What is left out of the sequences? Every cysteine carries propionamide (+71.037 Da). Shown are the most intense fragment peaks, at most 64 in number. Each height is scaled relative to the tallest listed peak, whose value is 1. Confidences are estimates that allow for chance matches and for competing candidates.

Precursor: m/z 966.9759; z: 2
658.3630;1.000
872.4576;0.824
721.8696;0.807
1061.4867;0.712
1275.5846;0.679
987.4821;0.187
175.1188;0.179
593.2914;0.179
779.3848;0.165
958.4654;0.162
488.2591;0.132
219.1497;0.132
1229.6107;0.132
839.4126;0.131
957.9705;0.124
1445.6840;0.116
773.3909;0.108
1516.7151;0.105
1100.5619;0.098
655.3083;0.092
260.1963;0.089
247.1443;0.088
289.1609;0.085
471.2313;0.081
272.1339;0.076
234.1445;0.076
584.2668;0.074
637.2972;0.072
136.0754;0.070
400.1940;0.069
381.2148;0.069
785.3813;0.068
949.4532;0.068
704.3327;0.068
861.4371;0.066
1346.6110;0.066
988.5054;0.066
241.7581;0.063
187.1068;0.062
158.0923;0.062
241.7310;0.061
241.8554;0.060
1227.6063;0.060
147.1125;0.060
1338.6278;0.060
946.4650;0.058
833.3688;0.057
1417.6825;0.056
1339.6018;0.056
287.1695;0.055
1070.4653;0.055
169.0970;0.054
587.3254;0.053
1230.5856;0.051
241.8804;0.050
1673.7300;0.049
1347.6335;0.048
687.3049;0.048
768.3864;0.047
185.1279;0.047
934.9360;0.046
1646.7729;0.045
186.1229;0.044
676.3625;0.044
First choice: FVEDGREIDVDAVAQGGR (99%)
Chemical formula: C81H129N25O30 | Cleavages seen: 14 of 17 | Protein: carbamoyl-phosphate synthase (ammonia) (PANT1444_LOCUS1860, A0A7S0HAL3) | Position in protein: 283-300 | Order not shown by the fragments: F1-V2, G5-R6
What each peak is: 158.09 = y1-NH3; 175.12 = y1; 219.15 = a2; 247.14 = b2; 272.13 = y3-NH3; 289.16 = y3; 400.19 = y4-NH3; 471.23 = y5-NH3; 488.26 = y5; 587.33 = y6; 658.36 = y7; 687.30 = b6-NH3; 704.33 = b6; 721.87 = y14++; 773.39 = y8; 779.38 = y15++; 833.37 = b7; 872.46 = y9; 946.47 = b8; 957.97 = parent-H2O++; 958.47 = parent-NH3++; 987.48 = y10; 1061.49 = b9; 1100.56 = y11; 1229.61 = y12; 1275.58 = b11; 1346.61 = b12; 1445.68 = b13; 1516.72 = b14

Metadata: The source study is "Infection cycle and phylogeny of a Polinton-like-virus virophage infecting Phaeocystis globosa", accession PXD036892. Sample conditions: method: Q Exactive HF. Proteins were cut into peptides with trypsin. Fragmentation type: HCD.